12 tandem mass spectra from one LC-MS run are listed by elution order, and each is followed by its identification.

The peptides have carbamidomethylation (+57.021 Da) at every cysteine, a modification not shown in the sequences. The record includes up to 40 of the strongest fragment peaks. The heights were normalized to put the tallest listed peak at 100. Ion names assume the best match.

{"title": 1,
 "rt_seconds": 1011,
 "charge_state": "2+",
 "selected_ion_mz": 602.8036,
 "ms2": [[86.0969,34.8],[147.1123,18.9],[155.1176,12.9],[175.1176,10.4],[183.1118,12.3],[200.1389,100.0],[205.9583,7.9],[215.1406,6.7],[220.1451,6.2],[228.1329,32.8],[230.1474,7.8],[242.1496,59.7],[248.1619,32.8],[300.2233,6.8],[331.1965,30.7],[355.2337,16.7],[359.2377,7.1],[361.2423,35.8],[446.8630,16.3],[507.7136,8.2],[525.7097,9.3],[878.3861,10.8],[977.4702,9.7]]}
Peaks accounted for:
mz,ion
200.1389,a2
86.0969,imm. L/I
228.1329,b2
331.1965,y3
147.1123,y1
977.4702,y9
Shortlist:
  NIVNACTTPSK - 0.90
Mods: only the fixed ones
Formula: C49H85N15O18S
Bond coverage: 3 of 10
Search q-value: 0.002
Source protein: Polysaccharide transporter (SP_0356, A0A0H2UNM3)
Residues: 70-80
Neutral mass: 1203.593 Da

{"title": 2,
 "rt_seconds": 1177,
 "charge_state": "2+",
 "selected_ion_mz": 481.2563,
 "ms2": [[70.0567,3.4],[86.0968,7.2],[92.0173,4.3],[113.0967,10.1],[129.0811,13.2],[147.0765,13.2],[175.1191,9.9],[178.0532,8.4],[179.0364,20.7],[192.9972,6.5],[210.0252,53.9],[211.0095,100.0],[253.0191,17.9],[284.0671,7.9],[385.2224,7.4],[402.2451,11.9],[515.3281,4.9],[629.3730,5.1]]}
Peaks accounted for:
mz,ion
147.0765,a2
402.2451,y3
175.1191,y1
385.2224,y3-NH3
86.0968,imm. L/I
629.3730,y5
515.3281,y4
Shortlist:
  SSGTNLNLR - 0.99
Mods: none
Formula: C38H68N14O15
Bond coverage: 4 of 8
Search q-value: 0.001
Source protein: ABC transporter, permease protein (SP_2231, A0A0H2US56)
Residues: 533-541
Neutral mass: 960.498 Da

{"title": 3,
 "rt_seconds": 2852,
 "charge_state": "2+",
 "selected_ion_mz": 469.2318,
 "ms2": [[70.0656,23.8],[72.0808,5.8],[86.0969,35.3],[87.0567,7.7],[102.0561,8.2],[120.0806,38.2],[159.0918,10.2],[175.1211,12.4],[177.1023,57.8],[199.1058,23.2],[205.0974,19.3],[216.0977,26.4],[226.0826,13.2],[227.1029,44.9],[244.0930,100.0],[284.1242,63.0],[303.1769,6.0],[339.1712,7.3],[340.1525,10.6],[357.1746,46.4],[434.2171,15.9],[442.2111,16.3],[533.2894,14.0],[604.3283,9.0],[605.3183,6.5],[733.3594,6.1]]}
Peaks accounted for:
mz,ion
177.1023,a2
120.0806,imm. F
205.0974,b2
434.2171,y3
533.2894,y4
175.1211,y1
604.3283,y5
102.0561,imm. E
733.3594,y6
303.1769,y2
72.0808,imm. V
Shortlist:
  GFEAVMQR - 0.99
Mods: none
Formula: C40H64N12O12S
Bond coverage: 6 of 7
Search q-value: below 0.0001
Source protein: Protein-export membrane protein SecG (SP_0974, A0A0H2UPV5)
Residues: 48-55
Neutral mass: 936.449 Da

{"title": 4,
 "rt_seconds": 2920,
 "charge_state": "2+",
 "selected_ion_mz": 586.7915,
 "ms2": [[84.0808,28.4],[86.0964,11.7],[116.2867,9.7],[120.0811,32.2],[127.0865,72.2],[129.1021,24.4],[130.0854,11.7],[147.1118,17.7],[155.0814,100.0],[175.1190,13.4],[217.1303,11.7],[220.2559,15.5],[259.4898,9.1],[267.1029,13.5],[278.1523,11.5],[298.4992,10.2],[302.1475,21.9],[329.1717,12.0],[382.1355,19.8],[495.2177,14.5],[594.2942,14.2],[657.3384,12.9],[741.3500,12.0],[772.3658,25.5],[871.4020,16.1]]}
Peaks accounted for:
mz,ion
155.0814,b2
127.0865,a2
120.0811,imm. F
84.0808,imm. K-NH3
772.3658,y6
129.1021,y1-H2O
302.1475,b3
382.1355,internal DEH
147.1118,y1
495.2177,internal DEHL
657.3384,y5
329.1717,y5(2+)
130.0854,y1-NH3
86.0964,imm. L/I
278.1523,y2
Shortlist:
  GPFVDEHLMK - 0.99
Mods: none
Formula: C53H81N13O15S
Bond coverage: 6 of 9
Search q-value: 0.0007
Source protein: Small ribosomal subunit protein uS19 (rpsS, P0A4B5)
Residues: 8-17
Neutral mass: 1171.568 Da

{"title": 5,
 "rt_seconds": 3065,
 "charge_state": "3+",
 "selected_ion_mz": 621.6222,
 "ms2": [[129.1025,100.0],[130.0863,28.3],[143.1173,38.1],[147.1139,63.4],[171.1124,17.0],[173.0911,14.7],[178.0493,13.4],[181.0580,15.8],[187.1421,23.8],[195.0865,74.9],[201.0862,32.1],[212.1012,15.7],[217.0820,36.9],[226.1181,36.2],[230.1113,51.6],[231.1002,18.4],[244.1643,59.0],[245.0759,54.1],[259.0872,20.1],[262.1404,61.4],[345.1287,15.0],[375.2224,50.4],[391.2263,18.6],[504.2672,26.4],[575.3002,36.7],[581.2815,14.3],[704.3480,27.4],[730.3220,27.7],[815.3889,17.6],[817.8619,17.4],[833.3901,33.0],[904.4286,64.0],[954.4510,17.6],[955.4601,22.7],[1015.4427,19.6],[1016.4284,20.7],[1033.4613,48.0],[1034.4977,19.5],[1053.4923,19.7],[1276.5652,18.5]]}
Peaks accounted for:
mz,ion
129.1025,y1-H2O
904.4286,y8
147.1139,y1
262.1404,y2
245.0759,internal DE
230.1113,b2
375.2224,y3
1033.4613,y9
217.0820,internal DE-CO
575.3002,y5
833.3901,y7
201.0862,internal EA
130.0863,y1-NH3
704.3480,y6
504.2672,y4
1016.4284,y9-NH3
1015.4427,y9-H2O
1276.5652,y11
815.3889,y7-H2O
212.1012,b2-H2O
173.0911,internal EA-CO
581.2815,y10(2+)
Shortlist:
  TQDELDKEAEEAELDK - 0.99
Mods: none
Formula: C76H123N19O35
Bond coverage: 12 of 15
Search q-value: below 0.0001
Source protein: Pneumococcal surface protein A (pspA, A0A0H2UMZ8)
Neutral mass: 1861.845 Da

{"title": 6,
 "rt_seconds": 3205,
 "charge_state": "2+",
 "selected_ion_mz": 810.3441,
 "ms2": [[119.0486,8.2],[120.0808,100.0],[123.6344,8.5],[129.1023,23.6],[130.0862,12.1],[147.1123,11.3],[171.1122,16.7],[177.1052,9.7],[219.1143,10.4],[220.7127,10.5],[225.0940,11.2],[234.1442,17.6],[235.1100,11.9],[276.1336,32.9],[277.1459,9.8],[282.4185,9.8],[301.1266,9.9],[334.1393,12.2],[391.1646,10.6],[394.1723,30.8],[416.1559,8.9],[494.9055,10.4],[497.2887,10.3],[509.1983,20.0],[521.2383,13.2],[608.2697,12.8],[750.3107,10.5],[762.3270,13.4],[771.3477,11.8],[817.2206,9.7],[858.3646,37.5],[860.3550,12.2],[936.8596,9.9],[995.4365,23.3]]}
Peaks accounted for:
mz,ion
120.0808,imm. F
858.3646,y7
276.1336,b3
394.1723,y3
129.1023,y1-H2O
995.4365,y8
509.1983,y4
234.1442,y2
762.3270,b7
608.2697,y5
334.1393,internal FAD
130.0862,y1-NH3
771.3477,y6
147.1123,y1
219.1143,internal FA
301.1266,internal YH
416.1559,internal DYH
Shortlist:
  AGFADYHSYVDCSK - 0.99
Mods: only the fixed ones
Formula: C71H98N18O24S
Bond coverage: 9 of 13
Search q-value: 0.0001
Source protein: Probable cation-transporting ATPase exp7 (exp7, P35597)
Residues: 476-489
Neutral mass: 1618.674 Da

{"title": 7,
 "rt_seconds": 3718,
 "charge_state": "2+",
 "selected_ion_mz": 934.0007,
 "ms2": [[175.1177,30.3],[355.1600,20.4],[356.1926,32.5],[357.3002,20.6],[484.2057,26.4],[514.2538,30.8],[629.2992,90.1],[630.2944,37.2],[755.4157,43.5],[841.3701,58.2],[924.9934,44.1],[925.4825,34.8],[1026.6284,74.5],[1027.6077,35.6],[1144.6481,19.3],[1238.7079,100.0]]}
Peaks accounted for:
mz,ion
1238.7079,y11
629.2992,b5
1026.6284,y9
841.3701,b7
924.9934,parent-H2O(2+)
755.4157,y13(2+)
925.4825,parent-NH3(2+)
356.1926,y3-NH3
514.2538,b4
175.1177,y1
Shortlist:
  EIDRDPDLLIVSQPTR - 0.90
Mods: none
Formula: C80H135N23O28
Bond coverage: 5 of 15
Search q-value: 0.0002
Source protein: Sugar ABC transporter, ATP-binding protein (SP_0846, A0A0H2UPF8)
Residues: 417-432
Neutral mass: 1865.987 Da

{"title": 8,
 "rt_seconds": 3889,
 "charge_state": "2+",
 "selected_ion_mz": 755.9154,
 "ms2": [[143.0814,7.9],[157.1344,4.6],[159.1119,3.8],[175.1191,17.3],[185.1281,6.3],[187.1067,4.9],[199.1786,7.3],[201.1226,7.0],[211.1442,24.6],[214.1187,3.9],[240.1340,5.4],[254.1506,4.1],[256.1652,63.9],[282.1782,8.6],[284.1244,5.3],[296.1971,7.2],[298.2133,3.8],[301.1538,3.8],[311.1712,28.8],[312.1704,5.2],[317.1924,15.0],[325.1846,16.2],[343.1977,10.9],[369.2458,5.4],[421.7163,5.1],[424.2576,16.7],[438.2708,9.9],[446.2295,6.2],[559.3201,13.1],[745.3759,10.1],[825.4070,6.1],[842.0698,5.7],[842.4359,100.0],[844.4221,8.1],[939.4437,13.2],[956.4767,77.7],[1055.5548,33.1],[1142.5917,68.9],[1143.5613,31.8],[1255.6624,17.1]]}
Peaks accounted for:
mz,ion
842.4359,y8
956.4767,y9
1142.5917,y11
256.1652,b3
1055.5548,y10
311.1712,internal VNP
175.1191,y1
1255.6624,y12
317.1924,y3
939.4437,y9-NH3
559.3201,y5
745.3759,y7
438.2708,b5-H2O
143.0814,b2
201.1226,internal LS
185.1281,internal AI
446.2295,y4
825.4070,y8-NH3
369.2458,b4
284.1244,internal PGE
421.7163,y8(2+)
187.1067,internal SV
157.1344,internal AI-CO
214.1187,internal VN
159.1119,internal SV-CO
298.2133,internal AIL
Shortlist:
  AAILSVNPGEIEAAR - 0.99
Mods: none
Formula: C65H111N19O22
Bond coverage: 11 of 14
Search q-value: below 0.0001
Source protein: Amino acid ABC transporter, permease protein (SP_1461, A0A0H2UQV7)
Residues: 144-158
Neutral mass: 1509.816 Da

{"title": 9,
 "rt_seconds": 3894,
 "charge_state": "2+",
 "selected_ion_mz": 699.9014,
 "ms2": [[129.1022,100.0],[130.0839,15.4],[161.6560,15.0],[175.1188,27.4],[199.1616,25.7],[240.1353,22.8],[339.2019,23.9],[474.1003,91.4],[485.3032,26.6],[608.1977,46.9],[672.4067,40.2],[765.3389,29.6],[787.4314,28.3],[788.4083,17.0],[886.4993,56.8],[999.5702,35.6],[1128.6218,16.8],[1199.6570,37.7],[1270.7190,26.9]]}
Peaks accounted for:
mz,ion
886.4993,y8
672.4067,y6
1199.6570,y11
999.5702,y9
787.4314,y7
175.1188,y1
1270.7190,y12
1128.6218,y10
Shortlist:
  KAAEIVDALALER - 0.99
Mods: none
Formula: C61H107N17O20
Bond coverage: 8 of 12
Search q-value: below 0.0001
Source protein: Penicillin-binding protein 1B (pbp1B, A0A0H2URX1)
Residues: 199-211
Neutral mass: 1397.788 Da

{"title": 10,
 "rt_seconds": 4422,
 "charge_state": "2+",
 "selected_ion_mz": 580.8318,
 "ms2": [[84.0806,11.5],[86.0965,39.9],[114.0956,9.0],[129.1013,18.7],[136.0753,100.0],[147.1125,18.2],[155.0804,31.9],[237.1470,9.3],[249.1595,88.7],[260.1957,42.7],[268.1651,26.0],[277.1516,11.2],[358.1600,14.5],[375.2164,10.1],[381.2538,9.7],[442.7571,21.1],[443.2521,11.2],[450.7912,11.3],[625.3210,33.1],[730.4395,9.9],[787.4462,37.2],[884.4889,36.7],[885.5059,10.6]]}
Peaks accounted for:
mz,ion
136.0753,imm. Y
249.1595,a2
260.1957,y2
86.0965,imm. L/I
787.4462,y7
625.3210,internal PGLIED
155.0804,internal PG
268.1651,internal LPG
442.7571,y8(2+)
129.1013,y1-H2O
147.1125,y1
358.1600,internal IED
84.0806,imm. K-NH3
277.1516,b2
375.2164,y3
730.4395,y6
Shortlist:
  YLPGLIEDLK - 0.99
Mods: none
Formula: C55H89N11O16
Bond coverage: 6 of 9
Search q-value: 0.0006
Source protein: Glycosyl transferase (SP_0102, A0A0H2UMY4)
Residues: 22-31
Neutral mass: 1159.649 Da

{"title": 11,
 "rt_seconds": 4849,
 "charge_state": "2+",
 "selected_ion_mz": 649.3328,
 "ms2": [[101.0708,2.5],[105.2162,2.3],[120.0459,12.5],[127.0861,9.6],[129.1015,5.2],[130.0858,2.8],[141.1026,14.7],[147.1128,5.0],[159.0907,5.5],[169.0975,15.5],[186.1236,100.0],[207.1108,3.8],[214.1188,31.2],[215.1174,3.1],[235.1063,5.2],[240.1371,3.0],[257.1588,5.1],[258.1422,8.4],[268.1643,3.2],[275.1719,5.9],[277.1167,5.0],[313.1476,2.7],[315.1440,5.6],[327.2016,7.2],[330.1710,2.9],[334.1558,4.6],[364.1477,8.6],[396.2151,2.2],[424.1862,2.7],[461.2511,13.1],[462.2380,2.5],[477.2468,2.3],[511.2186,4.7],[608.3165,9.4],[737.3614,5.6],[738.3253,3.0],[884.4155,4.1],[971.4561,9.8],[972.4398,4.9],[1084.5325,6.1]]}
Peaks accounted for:
mz,ion
186.1236,a2
214.1188,b2
461.2511,y3
971.4561,y7
608.3165,y4
364.1477,internal SFE
258.1422,y2-NH3
327.2016,b3
1084.5325,y8
275.1719,y2
737.3614,y5
315.1440,internal WQ
159.0907,imm. W
129.1015,y1-H2O
235.1063,internal SF
257.1588,y2-H2O
147.1128,y1
277.1167,internal FE
511.2186,internal SFEF
334.1558,internal FW
884.4155,y6
207.1108,internal SF-CO
130.0858,y1-NH3
424.1862,internal FEF
101.0708,imm. Q
Shortlist:
  NVLSFEFWQK - 0.99
Mods: none
Formula: C63H88N14O16
Bond coverage: 8 of 9
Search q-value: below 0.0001
Source protein: PTS system glucose-specific EIICBA component (exp5, P35595)
Residues: 8-17
Neutral mass: 1296.651 Da

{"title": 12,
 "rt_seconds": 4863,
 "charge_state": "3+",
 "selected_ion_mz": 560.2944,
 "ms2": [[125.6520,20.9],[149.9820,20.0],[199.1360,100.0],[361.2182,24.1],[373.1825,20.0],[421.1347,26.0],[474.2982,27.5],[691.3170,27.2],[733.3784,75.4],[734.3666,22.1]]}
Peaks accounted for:
mz,ion
733.3784,y7
474.2982,y4
421.1347,b4
361.2182,y3
Shortlist:
  SDAM(ox)LVSLIGDSIVSR - 0.90
Mods: oxidation on M4
Formula: C70H123N19O26S
Bond coverage: 4 of 15
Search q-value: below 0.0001
Source protein: Capsular polysaccharide biosynthesis protein Cps4F (cps4F, A0A0H2UNL7)
Residues: 299-314
Neutral mass: 1677.861 Da

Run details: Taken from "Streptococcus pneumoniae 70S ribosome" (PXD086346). Material from Streptococcus pneumoniae TIGR4 was analysed. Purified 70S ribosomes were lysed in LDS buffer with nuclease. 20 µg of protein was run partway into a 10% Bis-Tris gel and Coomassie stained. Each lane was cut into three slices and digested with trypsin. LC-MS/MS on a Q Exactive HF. Protease used: trypsin. Instrument = Q Exactive HF.